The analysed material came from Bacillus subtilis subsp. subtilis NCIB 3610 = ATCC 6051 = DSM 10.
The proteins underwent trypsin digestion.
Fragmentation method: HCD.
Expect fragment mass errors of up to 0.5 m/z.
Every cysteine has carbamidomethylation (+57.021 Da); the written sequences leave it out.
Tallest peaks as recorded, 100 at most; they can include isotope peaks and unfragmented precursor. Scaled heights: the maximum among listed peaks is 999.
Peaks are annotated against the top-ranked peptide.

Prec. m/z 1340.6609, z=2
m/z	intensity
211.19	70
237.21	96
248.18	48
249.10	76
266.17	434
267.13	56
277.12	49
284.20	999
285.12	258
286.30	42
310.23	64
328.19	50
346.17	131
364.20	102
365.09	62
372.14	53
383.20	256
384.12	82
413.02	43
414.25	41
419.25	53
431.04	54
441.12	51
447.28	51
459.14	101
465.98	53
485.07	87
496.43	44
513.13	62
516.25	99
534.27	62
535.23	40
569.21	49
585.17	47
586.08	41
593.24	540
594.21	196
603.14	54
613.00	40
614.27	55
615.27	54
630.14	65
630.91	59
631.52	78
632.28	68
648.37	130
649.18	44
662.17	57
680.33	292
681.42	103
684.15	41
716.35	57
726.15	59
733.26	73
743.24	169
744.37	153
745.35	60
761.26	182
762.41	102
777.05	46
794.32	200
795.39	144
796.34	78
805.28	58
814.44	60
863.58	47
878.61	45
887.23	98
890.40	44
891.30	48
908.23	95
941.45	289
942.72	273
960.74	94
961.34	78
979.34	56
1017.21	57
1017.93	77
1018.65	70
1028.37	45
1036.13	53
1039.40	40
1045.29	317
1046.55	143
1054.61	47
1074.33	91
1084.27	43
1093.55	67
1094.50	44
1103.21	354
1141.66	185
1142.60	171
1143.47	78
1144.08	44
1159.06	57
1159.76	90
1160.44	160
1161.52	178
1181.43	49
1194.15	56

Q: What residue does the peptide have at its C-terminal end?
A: K = lysine.

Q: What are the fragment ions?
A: 284.20 y2 +HK, 383.20 y3 +V, 496.43 y4 +L, 593.24 y5 +P, 680.33 y6 +S, 794.32 y7 +N, 941.45 y8 +F, 1054.61 y9 +I, 1141.66 y10 +S, 887.23 y15(2+), 960.74 y16(2+) +F, 1074.33 y18(2+) +NI, 277.12 b2 +EF, 364.20 b3 +S, 534.27 b5 +LG, 648.37 b6 +N, 761.26 b7 +I, 908.23 b8 +F, 1045.29 b9 +H, 1160.44 b10 +D, 266.17 y2-H2O, 346.17 b3-H2O, 459.14 b4-H2O, 516.25 b5-H2O, 630.14 b6-H2O, 743.24 b7-H2O, 890.40 b8-H2O, 891.30 b8-NH3, 1028.37 b9-NH3, 249.10 a2, 733.26 a7, 384.12 y3 13C, 594.21 y5 13C, 649.18 b6 13C, 681.42 y6 13C, 762.41 b7 13C

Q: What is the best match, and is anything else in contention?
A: EFSLGNIFHDSYESIFNSPLVHK
ID confidence: 99%